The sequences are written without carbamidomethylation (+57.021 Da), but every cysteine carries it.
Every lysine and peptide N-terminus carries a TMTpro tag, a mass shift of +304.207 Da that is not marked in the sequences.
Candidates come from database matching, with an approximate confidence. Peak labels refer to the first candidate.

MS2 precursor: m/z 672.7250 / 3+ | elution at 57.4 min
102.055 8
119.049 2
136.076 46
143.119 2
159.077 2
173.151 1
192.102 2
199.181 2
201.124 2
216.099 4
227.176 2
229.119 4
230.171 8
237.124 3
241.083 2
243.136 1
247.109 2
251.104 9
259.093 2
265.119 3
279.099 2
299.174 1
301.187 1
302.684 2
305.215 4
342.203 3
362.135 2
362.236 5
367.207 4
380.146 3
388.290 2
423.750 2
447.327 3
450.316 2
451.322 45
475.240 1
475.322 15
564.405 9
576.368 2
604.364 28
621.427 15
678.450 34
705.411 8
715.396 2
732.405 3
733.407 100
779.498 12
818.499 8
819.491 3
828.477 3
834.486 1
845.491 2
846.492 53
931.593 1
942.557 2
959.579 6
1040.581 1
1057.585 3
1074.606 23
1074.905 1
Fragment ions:
y1 +K 451.32
y2 +L 564.41
y3 +G 621.43
y4 +G 678.45
y5 +T 779.50
y6 +Y 942.56
y7 +D 1057.59
b1 +G 362.24
b2 +L 475.32
b3 +E 604.36
b4 +E 733.41
b5 +L 846.49
b6 +I 959.58
b7 +D 1074.61
b4-18 715.40
b5-18 828.48
a2 447.33
a3 576.37
a4 705.41
a5 818.50
internal-TG 159.08
internal-LI-28 199.18
internal-ID-28 201.12
internal-TGG 216.10
internal-LI 227.18
internal-ID 229.12
internal-YT-28 237.12
internal-EE-18 241.08
internal-LE 243.14
internal-YT-18 247.11
internal-DY-28 251.10
internal-EE 259.09
internal-YT 265.12
internal-DY 279.10
internal-LID 342.20
internal-DYT-18 362.14
internal-DYT 380.15
E immonium 102.06
Y immonium 136.08
intact tag 305.22
Best candidate: GLEELIDYTGGLK
P(correct): 99%
Modified residues: only the fixed ones
Chemical formula: C79[13C]14H152N16[15N]4O28
Monoisotopic mass: 2015.1436 Da
Matched intensity: 92%
Bond coverage: 12 of 12
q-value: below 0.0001
Protein match: E3 ubiquitin-protein ligase RMND5A (Rmnd5a, Q80YQ8)
Protein positions: 28-40
Observed mass: 2015.153 Da

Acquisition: The sample was obtained from Mus musculus. Proteins were subjected to digestion with trypsin. The instrument was Orbitrap Fusion Lumos.